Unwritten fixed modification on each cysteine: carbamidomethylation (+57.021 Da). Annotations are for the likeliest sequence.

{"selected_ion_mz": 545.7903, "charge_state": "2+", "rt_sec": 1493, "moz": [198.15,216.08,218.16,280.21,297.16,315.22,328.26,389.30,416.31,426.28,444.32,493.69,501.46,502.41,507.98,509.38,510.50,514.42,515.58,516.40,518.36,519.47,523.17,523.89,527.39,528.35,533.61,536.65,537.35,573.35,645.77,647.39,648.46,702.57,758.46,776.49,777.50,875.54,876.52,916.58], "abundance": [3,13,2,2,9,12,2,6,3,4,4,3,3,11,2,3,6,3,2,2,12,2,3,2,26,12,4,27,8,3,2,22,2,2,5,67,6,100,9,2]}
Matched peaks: b2-H2O (198.15), b2 (216.08), b3-H2O (297.16), b3 (315.22), y3 (389.30), a4 (416.31), b4-H2O (426.28), b4 (444.32), y8++ (502.41), y4 (518.36), y4 M+1 (519.47), p-H2O++ (536.65), b5 (573.35), y5 (647.39), y5 M+1 (648.46), y6-H2O (758.46), y6 (776.49), y6 M+1 (777.50), y7 (875.54), y7 M+1 (876.52), b8 (916.58)
Best match: SKVEEETLR
Estimated confidence: confident
Close rivals: nothing close
Modifications: none | Formula: C45H79N13O18 | Calculated mass: 1089.5666 Da | Bond coverage: 7 of 8 | Observed mass: 1089.566 Da | Order not shown by the fragments: T7-L8

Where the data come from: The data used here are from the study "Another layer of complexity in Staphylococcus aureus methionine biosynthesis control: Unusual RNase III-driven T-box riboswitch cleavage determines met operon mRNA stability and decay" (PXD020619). The specimen is from Staphylococcus aureus subsp. aureus str. Newman. The protein sample was treated with trypsin for digestion. Precursors were fragmented using CID. The fragment scans are low resolution (about ±0.5 m/z).